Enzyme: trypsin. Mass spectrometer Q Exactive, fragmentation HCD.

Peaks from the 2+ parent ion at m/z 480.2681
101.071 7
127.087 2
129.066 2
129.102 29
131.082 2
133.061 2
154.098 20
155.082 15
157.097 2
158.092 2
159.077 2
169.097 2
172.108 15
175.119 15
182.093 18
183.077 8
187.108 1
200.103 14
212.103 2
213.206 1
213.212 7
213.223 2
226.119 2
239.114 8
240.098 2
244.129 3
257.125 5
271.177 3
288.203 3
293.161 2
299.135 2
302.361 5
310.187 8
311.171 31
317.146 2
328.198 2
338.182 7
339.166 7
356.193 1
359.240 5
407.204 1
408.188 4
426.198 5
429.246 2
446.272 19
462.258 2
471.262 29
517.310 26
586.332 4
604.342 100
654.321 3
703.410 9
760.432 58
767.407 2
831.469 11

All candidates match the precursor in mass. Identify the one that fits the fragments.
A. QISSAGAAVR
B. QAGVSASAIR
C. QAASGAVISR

(B)
b and y ions that find a matching peak: 2 for A, 12 for B and 4 for C.

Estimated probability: 0.99
Matched peaks: a1 at 101.071, internal AG at 129.066, internal GV-28 at 129.102, internal SA-28 at 131.082, internal GV at 157.097, y1-17 at 158.092, internal SA at 159.077, internal VS-18 at 169.097, a2 at 172.108, y1 at 175.119, b2-18 at 182.093, b2-17 at 183.077, internal VS at 187.108, b2 at 200.103, internal GVS-18 at 226.119, b3-18 at 239.114, b3-17 at 240.098, internal GVS at 244.129, b3 at 257.125, y2-17 at 271.177, y2 at 288.203, internal SASA at 317.146, a4 at 328.198, b4-18 at 338.182, b4-17 at 339.166, b4 at 356.193, y3 at 359.240, b5-17 at 426.198, y4-17 at 429.246, y4 at 446.272, prec-18(2+) at 471.262, y5 at 517.310, y6-18 at 586.332, y6 at 604.342, b8-18 at 654.321, y7 at 703.410, y8 at 760.432, b9-18 at 767.407, y9 at 831.469